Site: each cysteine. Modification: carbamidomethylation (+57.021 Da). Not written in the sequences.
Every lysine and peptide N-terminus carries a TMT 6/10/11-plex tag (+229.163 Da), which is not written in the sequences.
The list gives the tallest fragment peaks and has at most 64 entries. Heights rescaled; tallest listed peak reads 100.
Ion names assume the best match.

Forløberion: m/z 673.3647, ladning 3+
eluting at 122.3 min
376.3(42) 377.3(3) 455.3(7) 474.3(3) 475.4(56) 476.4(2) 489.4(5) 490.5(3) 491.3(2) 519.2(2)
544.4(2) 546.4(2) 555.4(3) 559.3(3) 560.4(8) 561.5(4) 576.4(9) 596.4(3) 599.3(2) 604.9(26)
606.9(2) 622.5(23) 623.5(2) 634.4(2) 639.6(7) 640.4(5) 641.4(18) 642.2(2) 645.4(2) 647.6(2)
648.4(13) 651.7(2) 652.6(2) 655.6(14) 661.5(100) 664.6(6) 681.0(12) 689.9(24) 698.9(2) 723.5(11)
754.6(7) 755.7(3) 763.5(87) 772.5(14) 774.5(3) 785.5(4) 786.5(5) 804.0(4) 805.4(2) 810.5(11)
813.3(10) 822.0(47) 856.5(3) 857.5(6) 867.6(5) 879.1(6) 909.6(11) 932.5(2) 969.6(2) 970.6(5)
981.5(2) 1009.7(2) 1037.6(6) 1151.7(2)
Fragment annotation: 763.5 is b12-H2O++, 475.4 is y2+, 822.0 is b13++, 376.3 is y1+, 604.9 is y9++ or b9++, 689.9 is b11-H2O++, 622.5 is y3+, 772.5 is b12++, 648.4 is b10++, 723.5 is y4+, 909.6 is b6+, 810.5 is b5+ or y5+, 576.4 is b3+, 1037.6 is b7+, 867.6 is y6+, 489.4 is b2+, 559.3 is b3-NH3+, 555.4 is y8++, 377.3 is y1+ isotope, 645.4 is b4-H2O+, 623.5 is y3+ isotope, 698.9 is b11++, 981.5 is y7+, 476.4 is y2+ isotope, 1151.7 is b8+
Shortlist:
  QMSSFVQNGSTFVK - 99%
Modified residues: only the fixed ones | Theoretical neutral mass: 2017.0708 Da | Share of listed intensity explained: 60% | Backbone bonds with an ion: 9 of 13 | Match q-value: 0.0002 | Protein's organism: Homo sapiens | Residues the ladder does not order: Q1-M2, S4-V6, G9-S10

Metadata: Organism: Homo sapiens. The sample: run type: fraction series; strain: Jurkat; material: cells; health: T-cell acute lymphoblastic leukemia cell line; time: 4 hours; tmt channels: vehicle (DMSO) x3, ALV1 1 µM, ALV2 1 µM; fraction: 24. Enzymatic digestion was performed using trypsin. The instrument was Orbitrap Fusion Lumos, and the fragmentation method was CID. Fragments were measured at unit resolution, so match them within 0.5 m/z.